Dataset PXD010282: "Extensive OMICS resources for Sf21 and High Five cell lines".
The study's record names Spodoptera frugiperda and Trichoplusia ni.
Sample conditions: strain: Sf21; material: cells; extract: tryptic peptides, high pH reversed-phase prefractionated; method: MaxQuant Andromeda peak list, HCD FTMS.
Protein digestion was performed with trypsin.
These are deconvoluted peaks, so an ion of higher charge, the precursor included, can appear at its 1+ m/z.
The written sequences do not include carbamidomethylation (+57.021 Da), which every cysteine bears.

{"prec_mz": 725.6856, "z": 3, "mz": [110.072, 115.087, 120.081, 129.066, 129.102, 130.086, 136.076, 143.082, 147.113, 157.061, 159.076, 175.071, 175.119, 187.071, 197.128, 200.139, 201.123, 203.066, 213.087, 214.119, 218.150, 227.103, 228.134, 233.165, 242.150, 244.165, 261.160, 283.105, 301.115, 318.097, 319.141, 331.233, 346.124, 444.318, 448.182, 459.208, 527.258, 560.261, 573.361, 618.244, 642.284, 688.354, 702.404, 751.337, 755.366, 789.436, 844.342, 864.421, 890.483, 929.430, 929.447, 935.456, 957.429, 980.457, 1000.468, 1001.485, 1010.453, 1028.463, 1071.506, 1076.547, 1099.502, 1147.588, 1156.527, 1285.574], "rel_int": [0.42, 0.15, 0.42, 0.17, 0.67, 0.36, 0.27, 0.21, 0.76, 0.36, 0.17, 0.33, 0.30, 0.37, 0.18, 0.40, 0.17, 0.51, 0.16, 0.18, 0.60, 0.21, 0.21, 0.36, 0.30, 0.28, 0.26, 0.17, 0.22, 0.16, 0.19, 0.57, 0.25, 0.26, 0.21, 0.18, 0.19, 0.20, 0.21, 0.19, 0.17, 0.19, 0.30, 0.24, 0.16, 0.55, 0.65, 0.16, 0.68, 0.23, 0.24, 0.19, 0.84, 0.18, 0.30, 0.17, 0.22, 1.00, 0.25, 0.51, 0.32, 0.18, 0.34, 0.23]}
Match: SDDGSRPELAAGETSEEILAK
How sure: secure, 99%
Modifications: none
Elemental formula: C89H147N25O38
Calculated mass: 2174.0339 Da
Precursor error: +0.5 ppm
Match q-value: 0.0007
Observed mass: 2174.035 Da
Order not fixed by the main ion series: S1-D2, G4-R6, P7-E8
Marked peaks:
m/z 115.09: internal AA-CO
m/z 129.07: internal AG
m/z 129.10: y1-H2O
m/z 130.09: y1-NH3
m/z 143.08: internal AA
m/z 147.11: y1
m/z 159.08: internal GE-CO
m/z 175.07: a2
m/z 187.07: internal GE
m/z 200.14: y2-H2O
m/z 201.12: y2-NH3
m/z 203.07: b2
m/z 218.15: y2
m/z 227.10: internal PE
m/z 301.12: b6-NH3²⁺
m/z 318.10: b3
m/z 331.23: y3
m/z 346.12: internal SEE
m/z 444.32: y4
m/z 459.21: internal SEEI
m/z 573.36: y5
m/z 618.24: b6
m/z 702.40: y6
m/z 789.44: y7
m/z 844.34: b8
m/z 890.48: y8
m/z 929.43: a9
m/z 957.43: b9
m/z 1000.47: a10
m/z 1010.45: b10-H2O
m/z 1028.46: b10
m/z 1071.51: a11
m/z 1076.55: y10
m/z 1099.50: b11
m/z 1147.59: y11
m/z 1156.53: b12
m/z 1285.57: b13